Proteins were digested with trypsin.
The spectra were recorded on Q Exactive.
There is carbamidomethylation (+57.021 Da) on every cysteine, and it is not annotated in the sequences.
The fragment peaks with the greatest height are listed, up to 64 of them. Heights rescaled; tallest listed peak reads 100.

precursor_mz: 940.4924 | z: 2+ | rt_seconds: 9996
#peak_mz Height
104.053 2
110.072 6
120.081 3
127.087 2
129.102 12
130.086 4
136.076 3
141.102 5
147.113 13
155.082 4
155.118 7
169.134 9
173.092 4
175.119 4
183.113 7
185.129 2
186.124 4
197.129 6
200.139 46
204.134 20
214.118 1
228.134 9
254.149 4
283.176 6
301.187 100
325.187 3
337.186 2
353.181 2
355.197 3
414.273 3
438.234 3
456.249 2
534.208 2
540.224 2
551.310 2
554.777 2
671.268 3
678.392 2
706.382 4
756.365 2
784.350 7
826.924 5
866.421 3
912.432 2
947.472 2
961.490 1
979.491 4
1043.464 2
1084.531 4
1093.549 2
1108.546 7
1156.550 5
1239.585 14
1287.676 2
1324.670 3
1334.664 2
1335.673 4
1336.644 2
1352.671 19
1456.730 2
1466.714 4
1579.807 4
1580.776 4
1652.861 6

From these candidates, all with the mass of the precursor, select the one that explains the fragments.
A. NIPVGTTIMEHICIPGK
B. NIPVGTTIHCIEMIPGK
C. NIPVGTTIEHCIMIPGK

NIPVGTTIHCIEMIPGK, candidate B. Matched fragment ions of the b and y series: 12 for A, 15 for B and 13 for C.

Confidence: 99%
Ions assigned: 147.113 (y1), 204.134 (y2), 301.187 (y3), 414.273 (y4), 947.472 (y8), 1084.531 (y9), 1456.730 (y13), 1652.861 (y15), 826.924 (y15^2+), 228.134 (b2), 325.187 (b3), 1093.549 (b10), 1335.673 (b12), 1466.714 (b13), 1579.807 (b14), 129.102 (y1-H2O), 130.086 (y1-NH3), 186.124 (y2-H2O), 283.176 (y3-H2O), 200.139 (a2), 127.087 (int. PG-CO), 155.082 (int. PG), 169.134 (int. PV-CO), 197.129 (int. PV), 254.149 (int. PVG), 355.197 (int. PVGT), 456.249 (int. PVGTT), 534.208 (int. CIEM), 540.224 (int. HCIE), 104.053 (imm(M)), 110.072 (imm(H))